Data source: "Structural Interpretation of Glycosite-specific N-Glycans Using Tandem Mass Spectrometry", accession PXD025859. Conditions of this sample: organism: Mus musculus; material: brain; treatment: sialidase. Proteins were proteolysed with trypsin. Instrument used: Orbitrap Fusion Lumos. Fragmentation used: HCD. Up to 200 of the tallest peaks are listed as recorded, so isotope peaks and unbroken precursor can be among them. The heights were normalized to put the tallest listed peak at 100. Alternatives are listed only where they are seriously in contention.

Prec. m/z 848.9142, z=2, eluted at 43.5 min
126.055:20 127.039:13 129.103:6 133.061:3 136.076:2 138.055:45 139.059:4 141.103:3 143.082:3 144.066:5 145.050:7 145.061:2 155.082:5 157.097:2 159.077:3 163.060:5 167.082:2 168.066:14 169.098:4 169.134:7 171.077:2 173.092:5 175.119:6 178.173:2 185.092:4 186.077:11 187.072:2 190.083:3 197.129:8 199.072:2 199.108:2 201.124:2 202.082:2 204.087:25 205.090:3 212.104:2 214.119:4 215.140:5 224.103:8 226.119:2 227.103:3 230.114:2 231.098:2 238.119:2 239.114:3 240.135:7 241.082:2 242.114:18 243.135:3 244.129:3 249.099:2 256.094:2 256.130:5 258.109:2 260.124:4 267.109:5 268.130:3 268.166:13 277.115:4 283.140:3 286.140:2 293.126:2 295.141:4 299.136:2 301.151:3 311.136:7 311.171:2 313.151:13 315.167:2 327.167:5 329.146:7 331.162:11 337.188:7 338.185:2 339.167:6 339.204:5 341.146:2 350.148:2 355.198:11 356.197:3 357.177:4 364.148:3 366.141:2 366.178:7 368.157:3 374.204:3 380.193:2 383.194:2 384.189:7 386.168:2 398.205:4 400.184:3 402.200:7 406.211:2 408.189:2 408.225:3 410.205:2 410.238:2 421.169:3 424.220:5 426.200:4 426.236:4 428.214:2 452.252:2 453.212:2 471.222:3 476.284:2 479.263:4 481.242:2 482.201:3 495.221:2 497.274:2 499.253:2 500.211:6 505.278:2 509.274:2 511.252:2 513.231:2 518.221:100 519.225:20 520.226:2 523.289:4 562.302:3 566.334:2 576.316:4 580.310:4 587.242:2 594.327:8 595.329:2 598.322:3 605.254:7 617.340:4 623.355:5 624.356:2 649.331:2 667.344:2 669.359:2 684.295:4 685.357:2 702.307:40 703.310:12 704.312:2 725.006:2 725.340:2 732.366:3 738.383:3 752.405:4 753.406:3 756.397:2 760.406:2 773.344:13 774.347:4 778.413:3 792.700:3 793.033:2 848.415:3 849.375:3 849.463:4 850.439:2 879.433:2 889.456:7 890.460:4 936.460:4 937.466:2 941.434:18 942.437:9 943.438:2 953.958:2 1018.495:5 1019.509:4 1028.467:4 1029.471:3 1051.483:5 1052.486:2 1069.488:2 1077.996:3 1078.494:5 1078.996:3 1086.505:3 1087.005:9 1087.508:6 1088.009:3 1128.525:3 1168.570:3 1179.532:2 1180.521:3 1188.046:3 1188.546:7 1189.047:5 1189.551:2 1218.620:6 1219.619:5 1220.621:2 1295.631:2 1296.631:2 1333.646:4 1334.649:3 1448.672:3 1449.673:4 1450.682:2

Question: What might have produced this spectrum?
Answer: ASTAAPVASPAAPSPGSSGGG [very high, 99%]

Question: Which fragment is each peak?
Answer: y2 = 133.061 | b2 = 159.077 | y3 = 190.083 | SGG internal = 202.082 | TAA-18 internal = 226.119 | ASP-18 internal = 238.119 | AAP internal = 240.135 | b3-18 = 242.114 | TAA internal = 244.129 | ASP internal = 256.130 | b3 = 260.124 | APV internal = 268.166 | y4 = 277.115 | b4-18 = 313.151 | ASPA internal = 327.167 | SPGS internal = 329.146 | b4 = 331.162 | PAAP internal = 337.188 | PSPG internal = 339.167 | AAPV internal = 339.204 | PVAS internal = 355.198 | y5 = 364.148 | a5 = 374.204 | b5-18 = 384.189 | PGSSG internal = 386.168 | b5 = 402.200 | y6 = 421.169 | PAAPS internal = 424.220 | PSPGS internal = 426.200 | PVASP internal = 452.252 | b6-18 = 481.242 | b6 = 499.253 | y7-18 = 500.211 | PSPGSS internal = 513.231 | y7 = 518.221 | y7 iso1 = 519.225 | y7 iso2 = 520.226 | PVASPA internal = 523.289 | b7-18 = 580.310 | y8-18 = 587.242 | b7 = 598.322 | y8 = 605.254 | b8 = 669.359 | y9-18 = 684.295 | y9 = 702.307 | y9 iso1 = 703.310 | y9 iso2 = 704.312 | b9-18 = 738.383 | b9 = 756.397 | y10 = 773.344 | y10 iso1 = 774.347 | y12 = 941.434 | y12 iso1 = 942.437 | y12 iso2 = 943.438 | y13 = 1028.467 | y13 iso1 = 1029.471 | y16 = 1295.631 | y16 iso1 = 1296.631

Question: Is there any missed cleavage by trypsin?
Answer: No site was missed.

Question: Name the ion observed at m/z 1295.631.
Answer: m/z 1295.631: y16, the last 16 residues (PVASPAAPSPGSSGGG), charge 1+.